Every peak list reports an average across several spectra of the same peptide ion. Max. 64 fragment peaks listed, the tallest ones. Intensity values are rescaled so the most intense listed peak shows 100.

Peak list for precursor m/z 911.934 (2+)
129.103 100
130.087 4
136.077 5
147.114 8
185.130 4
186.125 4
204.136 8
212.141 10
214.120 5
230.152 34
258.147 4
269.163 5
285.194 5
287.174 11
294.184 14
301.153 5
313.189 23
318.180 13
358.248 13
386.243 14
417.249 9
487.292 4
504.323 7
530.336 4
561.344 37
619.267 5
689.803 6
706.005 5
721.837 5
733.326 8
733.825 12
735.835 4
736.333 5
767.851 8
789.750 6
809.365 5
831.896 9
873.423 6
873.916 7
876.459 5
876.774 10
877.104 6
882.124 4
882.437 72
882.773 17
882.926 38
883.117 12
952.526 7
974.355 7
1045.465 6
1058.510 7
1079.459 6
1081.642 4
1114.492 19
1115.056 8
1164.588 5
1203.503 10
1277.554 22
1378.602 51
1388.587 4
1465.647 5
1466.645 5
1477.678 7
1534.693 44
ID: TKGVTYC[Carbamidomethyl]PHCDGPLFK (secure)
Monoisotopic mass: 1821.8542 Da | Backbone bonds with an ion: 8 of 15 | From protein: Alkyl hydroperoxide reductase subunit F (ahpF, P35340) | Location: 339-354
Peak annotations: 129.103: y1-H2O, 561.344: y5, 230.152: b2, 294.184: y2, 386.243: b4, 358.248: a4, 287.174: b3, 212.141: b2-H2O, 147.114: y1, 504.323: y4, 269.163: b3-H2O, 136.077: immonium Y, 487.292: b5, 130.087: y1-NH3

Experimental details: The sample derives from Escherichia coli. The method of fragmentation was HCD.